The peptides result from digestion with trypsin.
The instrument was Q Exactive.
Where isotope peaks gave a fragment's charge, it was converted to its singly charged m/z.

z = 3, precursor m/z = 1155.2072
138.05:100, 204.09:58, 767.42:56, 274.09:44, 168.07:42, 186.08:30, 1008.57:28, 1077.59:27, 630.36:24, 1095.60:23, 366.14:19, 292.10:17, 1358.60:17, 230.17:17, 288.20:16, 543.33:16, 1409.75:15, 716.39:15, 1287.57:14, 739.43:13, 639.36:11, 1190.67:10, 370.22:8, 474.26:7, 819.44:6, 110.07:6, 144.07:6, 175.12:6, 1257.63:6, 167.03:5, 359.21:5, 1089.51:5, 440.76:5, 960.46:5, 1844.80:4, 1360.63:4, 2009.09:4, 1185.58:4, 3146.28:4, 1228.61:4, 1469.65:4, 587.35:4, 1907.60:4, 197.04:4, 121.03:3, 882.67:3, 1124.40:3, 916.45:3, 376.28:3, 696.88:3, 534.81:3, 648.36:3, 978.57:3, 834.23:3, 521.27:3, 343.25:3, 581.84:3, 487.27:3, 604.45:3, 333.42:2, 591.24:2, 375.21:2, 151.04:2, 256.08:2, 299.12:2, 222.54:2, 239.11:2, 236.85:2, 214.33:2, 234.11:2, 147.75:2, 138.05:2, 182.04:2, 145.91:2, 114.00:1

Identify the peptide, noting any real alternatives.
(tmt)-IAESHLQSISNLNENQAS(ph)EEEDELGELR
How sure: 0.99

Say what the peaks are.
immonium H = 110.07, y1 = 175.12, cleaved tag = 230.17, y2 = 288.20, b1 = 343.25, b5-H2O 2+ = 375.21, b6 2+ = 440.76, y4 = 474.26, b3 = 543.33, y5 = 587.35, b4 = 630.36, b10-H2O 2+ = 639.36, b10 2+ = 648.36, y6 = 716.39, a5 = 739.43, b5 = 767.42, y8 = 960.46, b7 = 1008.57, b8-H2O = 1077.59, y9 = 1089.51, b8 = 1095.60, b9-H2O = 1190.67, y11-H3PO4 = 1287.57, y12-H3PO4 = 1358.60, b11 = 1409.75